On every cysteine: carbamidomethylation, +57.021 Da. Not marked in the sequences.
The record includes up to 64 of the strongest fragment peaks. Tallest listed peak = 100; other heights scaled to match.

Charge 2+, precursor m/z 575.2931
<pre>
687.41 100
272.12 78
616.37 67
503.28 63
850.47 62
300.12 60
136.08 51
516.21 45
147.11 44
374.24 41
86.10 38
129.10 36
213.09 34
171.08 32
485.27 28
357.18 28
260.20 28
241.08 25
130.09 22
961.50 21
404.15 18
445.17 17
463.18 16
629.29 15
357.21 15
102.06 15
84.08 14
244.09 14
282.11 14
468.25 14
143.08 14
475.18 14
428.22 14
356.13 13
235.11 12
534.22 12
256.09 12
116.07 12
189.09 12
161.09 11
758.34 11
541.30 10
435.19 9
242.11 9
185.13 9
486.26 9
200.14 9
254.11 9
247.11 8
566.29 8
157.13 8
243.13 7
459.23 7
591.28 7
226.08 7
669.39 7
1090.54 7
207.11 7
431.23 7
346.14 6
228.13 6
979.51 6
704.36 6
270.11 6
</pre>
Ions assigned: y1 = 147.11, y2 = 260.20, y4 = 503.28, y5 = 616.37, y1-H2O = 129.10, y1-NH3 = 130.09, y4-H2O = 485.27, y4-NH3 = 486.26, int(INE) = 357.18, immonium K-NH3 = 84.08, immonium L/I = 86.10, immonium E = 102.06
Call: [Gln->pyro-Glu]-QT[Phospho]KIINEIK [90%] / [Gln->pyro-Glu]-QT[Phospho]KIIENIK [10%]
These differ by one swap of neighbours.
Molecular formula: C48H85N12O18P; Calculated monoisotopic mass: 1148.5842 Da; Precursor error: -10.9 ppm; Cleavages seen: 4 of 8; Neutral mass: 1148.572 Da

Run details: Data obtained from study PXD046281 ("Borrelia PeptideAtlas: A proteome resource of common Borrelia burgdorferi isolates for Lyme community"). Origin (species): Borreliella burgdorferi. Sample details: run type: fraction series; strain: B31-5A4; extract: total proteome, high pH reversed-phase fractionation; fraction: fraction 9.